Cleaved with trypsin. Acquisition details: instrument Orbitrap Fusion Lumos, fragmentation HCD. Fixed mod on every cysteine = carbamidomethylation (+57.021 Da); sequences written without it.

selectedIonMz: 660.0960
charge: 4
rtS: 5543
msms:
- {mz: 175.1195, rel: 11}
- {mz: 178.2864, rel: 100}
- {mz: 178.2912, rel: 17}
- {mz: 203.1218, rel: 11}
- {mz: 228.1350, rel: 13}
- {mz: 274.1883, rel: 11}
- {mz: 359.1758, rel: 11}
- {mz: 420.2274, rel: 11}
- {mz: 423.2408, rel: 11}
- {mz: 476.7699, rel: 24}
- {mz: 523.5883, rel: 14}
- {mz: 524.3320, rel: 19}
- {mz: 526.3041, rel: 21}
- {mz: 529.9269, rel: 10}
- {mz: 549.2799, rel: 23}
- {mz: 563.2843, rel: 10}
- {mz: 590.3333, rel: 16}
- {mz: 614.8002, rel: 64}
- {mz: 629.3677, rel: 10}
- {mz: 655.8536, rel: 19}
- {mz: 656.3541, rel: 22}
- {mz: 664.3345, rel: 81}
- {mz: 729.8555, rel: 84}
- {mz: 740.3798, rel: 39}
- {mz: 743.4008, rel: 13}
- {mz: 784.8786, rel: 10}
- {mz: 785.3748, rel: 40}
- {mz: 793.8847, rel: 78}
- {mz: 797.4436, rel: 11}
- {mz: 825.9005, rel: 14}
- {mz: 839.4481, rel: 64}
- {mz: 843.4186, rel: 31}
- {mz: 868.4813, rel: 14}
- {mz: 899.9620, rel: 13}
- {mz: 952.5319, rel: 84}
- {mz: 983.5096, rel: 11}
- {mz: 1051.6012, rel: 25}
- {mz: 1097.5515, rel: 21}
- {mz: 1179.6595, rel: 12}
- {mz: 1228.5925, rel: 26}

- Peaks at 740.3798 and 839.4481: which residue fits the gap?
  The residue mass of valine (V) is 99.0684, which matches the gap of 99.0683.

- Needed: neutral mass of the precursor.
  Result 2636.355 Da; calc: (m/z − 1.00728) × 4.

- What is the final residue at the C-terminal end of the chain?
  R, that is, arginine.

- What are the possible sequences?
  KFFPGYVLVQMVMNDASWHLVR
Probability: 0.99
Runners-up: -

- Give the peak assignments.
  175.1195 (y1) | 274.1883 (y2) | 524.3320 (y4) | 797.4436 (y6) | 868.4813 (y7) | 983.5096 (y8) | 1097.5515 (y9) | 549.2799 (y9²⁺) | 1228.5925 (y10) | 614.8002 (y10²⁺) | 664.3345 (y11²⁺) | 729.8555 (y12²⁺) | 793.8847 (y13²⁺) | 843.4186 (y14²⁺) | 899.9620 (y15²⁺) | 423.2408 (b3) | 740.3798 (b6) | 839.4481 (b7) | 420.2274 (b7²⁺) | 952.5319 (b8) | 476.7699 (b8²⁺) | 1051.6012 (b9) | 526.3041 (b9²⁺) | 1179.6595 (b10) | 590.3333 (b10²⁺) | 655.8536 (b11²⁺) | 784.8786 (y13-H2O²⁺) | 785.3748 (y13-NH3²⁺) | 228.1350 (int. VQ) | 359.1758 (int. VQM) | 629.3677 (int. PGYVLV) | 656.3541 (b11²⁺ iso1)

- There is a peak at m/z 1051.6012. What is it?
  The peak at m/z 1051.6012 comes from b9, that is, the first 9 residues (KFFPGYVLV), charge 1+.

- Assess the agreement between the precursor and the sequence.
  Theoretical m/z 660.0922; mass error +5.8 ppm.

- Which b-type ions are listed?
  b3, b6, b7, b8, b9, b10 and b11.

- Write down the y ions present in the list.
  y1, y2, y4, y6, y7, y8, y9, y10, y11, y12, y13, y14 and y15.